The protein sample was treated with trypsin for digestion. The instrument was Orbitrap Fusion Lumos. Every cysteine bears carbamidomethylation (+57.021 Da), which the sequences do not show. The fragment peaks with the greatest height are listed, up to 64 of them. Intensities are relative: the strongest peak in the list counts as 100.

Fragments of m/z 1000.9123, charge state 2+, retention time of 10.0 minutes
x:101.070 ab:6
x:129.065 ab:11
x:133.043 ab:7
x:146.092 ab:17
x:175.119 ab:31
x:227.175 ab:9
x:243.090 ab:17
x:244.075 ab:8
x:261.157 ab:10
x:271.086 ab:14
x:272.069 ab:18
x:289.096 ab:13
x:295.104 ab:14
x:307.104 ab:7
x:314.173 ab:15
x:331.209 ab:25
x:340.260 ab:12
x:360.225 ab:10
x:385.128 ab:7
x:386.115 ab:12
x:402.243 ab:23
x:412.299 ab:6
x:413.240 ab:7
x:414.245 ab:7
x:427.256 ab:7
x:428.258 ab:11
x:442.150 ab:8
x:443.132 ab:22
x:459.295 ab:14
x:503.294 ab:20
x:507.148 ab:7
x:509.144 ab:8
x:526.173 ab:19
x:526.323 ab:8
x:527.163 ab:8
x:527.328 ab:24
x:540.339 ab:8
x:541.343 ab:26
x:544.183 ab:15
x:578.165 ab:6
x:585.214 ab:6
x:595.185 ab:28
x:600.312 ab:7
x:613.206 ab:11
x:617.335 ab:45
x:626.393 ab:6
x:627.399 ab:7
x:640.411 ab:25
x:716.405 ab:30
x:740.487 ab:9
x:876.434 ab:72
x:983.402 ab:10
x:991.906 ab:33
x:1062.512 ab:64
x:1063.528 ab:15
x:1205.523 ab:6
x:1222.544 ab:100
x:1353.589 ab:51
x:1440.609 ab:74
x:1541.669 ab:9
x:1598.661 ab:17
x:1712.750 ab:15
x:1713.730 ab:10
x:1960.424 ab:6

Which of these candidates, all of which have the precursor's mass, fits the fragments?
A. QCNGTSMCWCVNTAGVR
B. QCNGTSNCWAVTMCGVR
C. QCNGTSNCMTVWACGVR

QCNGTSMCWCVNTAGVR (A).

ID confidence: almost certain, 99%
Fragment annotation:
- y1, 175.119
- y3, 331.209
- y4, 402.243
- y5, 503.294
- y6, 617.335
- y7, 716.405
- y8, 876.434
- y9, 1062.512
- y10, 1222.544
- y11, 1353.589
- y12, 1440.609
- y13, 1541.669
- b2, 289.096
- y6-NH3, 600.312
- y10-NH3, 1205.523
- b2-H2O, 271.086
- b2-NH3, 272.069
- b3-H2O, 385.128
- b3-NH3, 386.115
- b4-H2O, 442.150
- b4-NH3, 443.132
- b5-NH3, 544.183
- a1, 101.070
- precursor-H2O^2, 991.906
- internal AG, 129.065
- internal CWC, 507.148
- immonium C(cam), 133.043